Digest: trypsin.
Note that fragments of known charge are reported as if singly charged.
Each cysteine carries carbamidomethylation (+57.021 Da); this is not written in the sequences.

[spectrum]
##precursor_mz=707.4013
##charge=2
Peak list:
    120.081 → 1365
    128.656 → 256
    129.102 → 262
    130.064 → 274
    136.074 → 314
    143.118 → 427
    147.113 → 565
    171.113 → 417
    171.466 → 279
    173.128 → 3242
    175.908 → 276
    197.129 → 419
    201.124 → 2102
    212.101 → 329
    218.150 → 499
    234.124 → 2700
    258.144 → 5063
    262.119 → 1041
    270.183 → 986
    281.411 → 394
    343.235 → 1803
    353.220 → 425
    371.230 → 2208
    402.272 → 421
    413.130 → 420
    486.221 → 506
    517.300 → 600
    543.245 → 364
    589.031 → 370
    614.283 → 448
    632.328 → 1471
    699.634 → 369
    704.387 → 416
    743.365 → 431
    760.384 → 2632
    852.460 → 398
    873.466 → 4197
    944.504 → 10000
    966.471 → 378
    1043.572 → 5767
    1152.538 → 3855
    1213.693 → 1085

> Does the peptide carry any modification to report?
Modifications to report: none.

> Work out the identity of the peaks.
147.11 → y(1) +K
218.15 → y(2) +A
402.27 → y(4) +AL
517.30 → y(5) +D
632.33 → y(6) +D
760.38 → y(7) +Q
873.47 → y(8) +L
944.50 → y(9) +A
1043.57 → y(10) +V
1213.69 → y(12) +GL
201.12 → b(2) +SL
258.14 → b(3) +G
371.23 → b(4) +L
129.10 → y(1)-H2O
743.37 → y(7)-NH3
353.22 → b(4)-H2O
173.13 → a(2)
343.24 → a(4)
143.12 → int LG-CO
171.11 → int LG
270.18 → int GLV

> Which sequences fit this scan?
SLGLVALQDDALAK
Est. probability: 99%
Other possibilities: none in contention